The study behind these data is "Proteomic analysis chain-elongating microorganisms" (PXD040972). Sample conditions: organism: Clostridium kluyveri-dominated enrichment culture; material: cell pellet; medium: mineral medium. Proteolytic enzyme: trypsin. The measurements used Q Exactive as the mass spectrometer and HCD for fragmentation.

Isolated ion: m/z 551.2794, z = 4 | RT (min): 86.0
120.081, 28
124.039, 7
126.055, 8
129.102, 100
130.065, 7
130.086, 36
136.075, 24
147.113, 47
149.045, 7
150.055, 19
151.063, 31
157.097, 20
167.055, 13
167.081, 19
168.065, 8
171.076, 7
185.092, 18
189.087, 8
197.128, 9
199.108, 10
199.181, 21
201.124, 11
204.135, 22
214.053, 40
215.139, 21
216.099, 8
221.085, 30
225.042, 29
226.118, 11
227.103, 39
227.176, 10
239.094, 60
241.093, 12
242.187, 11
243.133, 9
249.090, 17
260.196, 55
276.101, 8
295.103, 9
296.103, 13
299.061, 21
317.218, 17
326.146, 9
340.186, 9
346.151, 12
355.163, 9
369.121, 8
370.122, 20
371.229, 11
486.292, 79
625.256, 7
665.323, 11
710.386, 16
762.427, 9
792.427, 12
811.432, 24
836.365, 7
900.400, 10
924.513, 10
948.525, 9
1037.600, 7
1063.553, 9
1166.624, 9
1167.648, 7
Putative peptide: TM[+15.9949]QSEDSLKELLTSHPEIK
Confidence: 0.99
Mass error: -0.0 ppm; Bonds covered: 8 of 18; Neutral mass: 2201.088 Da
Peak annotations: y1-H2O at 129.102, y1-NH3 at 130.086, y1 at 147.113, b2-CH4SO at 185.092, y2-H2O at 242.187, b2 at 249.090, y2 at 260.196, internal-TSH at 326.146, internal-PEI at 340.186, y3-H2O at 371.229, y4 at 486.292, y6 at 710.386, y7 at 811.432, y8 at 924.513, y9 at 1037.600